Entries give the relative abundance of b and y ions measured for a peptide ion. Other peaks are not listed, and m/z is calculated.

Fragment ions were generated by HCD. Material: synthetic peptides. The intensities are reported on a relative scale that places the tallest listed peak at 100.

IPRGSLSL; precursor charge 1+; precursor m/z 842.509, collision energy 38
367.245 15 b3
476.271 10 y5
511.299 7 b5
632.373 10 y6
711.415 14 b7
729.425 100 y7

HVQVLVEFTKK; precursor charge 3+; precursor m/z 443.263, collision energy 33
147.113 18 y1
232.634 1 b4++
237.135 15 b2
262.166 3 y4++
275.208 14 y2
289.176 7 b5++
365.193 35 b3
376.255 11 y3
464.262 100 b4
523.324 27 y4
527.290 2 b9++
577.346 39 b5
652.366 41 y5
676.414 8 b6
751.435 34 y6
805.457 2 b7
864.519 5 y7

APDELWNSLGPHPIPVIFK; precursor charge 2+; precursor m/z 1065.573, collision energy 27
147.113 9 y1
169.097 4 b2
284.124 4 b3
294.181 43 y2
407.265 34 y3
413.167 23 b4
506.334 3 y4
526.251 32 b5
603.386 100 y5
709.911 4 y13++
712.330 26 b6
716.471 3 y6
764.383 9 b14++
802.951 20 y14++
813.523 47 y7
826.373 15 b7
859.493 13 y15++
862.444 16 b16++
913.405 9 b8
918.986 19 b17++
924.014 20 y16++
950.582 6 y8
981.528 18 y17++
992.520 15 b18++
1026.489 19 b9
1030.054 11 y18++
1047.635 35 y9
1083.510 11 b10
1104.656 73 y10
1217.740 22 y11
1304.772 29 y12
1317.622 29 b12
1414.675 4 b13
1418.815 35 y13
1527.759 44 b14
1604.895 24 y14
1717.979 4 y15
1723.880 9 b16
1836.964 13 b17

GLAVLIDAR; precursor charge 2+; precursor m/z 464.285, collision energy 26
171.113 48 b2
175.119 2 y1
242.150 58 b3
246.156 36 y2
294.179 5 y5++
341.218 16 b4
343.713 2 y6++
361.183 14 y3
379.232 1 y7++
454.302 5 b5
474.267 42 y4
567.386 1 b6
587.351 100 y5
686.420 39 y6
757.457 49 y7

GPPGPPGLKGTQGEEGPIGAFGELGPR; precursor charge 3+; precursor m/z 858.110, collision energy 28
155.081 31 b2
175.119 11 y1
252.134 6 b3
272.172 5 y2
309.156 15 b4
329.193 8 y3
406.208 11 b5
557.306 22 y11++
585.817 6 y12++
628.341 13 y6
701.852 8 b15++
730.362 11 b16++
775.410 14 y7
835.431 14 b18++
846.447 20 y8
857.923 100 y17++
903.468 40 y9
1001.505 12 b22++
1016.552 11 y10
1113.605 17 y11
1132.587 26 y23++
1170.627 19 y12
1209.624 50 y25++
1299.669 12 y13
1402.696 9 b15